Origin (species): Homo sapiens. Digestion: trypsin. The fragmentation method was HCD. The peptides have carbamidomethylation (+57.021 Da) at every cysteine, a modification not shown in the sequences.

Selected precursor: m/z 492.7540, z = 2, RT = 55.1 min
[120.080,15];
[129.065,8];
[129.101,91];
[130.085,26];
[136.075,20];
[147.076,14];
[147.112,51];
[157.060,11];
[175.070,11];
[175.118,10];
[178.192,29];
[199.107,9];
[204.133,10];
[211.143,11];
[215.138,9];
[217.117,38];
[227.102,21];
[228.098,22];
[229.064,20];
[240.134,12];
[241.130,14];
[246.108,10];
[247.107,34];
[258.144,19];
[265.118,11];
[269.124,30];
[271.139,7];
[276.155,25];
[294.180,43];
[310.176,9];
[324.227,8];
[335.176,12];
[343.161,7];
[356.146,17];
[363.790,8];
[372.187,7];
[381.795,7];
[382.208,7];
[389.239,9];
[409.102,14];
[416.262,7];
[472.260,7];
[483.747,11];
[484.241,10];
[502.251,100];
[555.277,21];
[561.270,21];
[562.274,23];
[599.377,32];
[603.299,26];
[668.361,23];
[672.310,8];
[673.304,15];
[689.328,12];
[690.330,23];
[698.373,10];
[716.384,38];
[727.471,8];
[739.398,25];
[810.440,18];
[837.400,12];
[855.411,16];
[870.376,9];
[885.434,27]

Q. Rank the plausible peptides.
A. SSAALSASYK
Assignment confidence: very high, 99%

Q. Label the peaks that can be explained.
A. y1-18 (129.101), y1-17 (130.085), Imm-Y (136.075), a2 (147.076), y1 (147.112), b2-18 (157.060), b2 (175.070), b3-18 (228.098), b3 (246.108), y2 (310.176), precursor-18(2+) (483.747), precursor-17(2+) (484.241), y5 (555.277), y6 (668.361), y7 (739.398), y8 (810.440)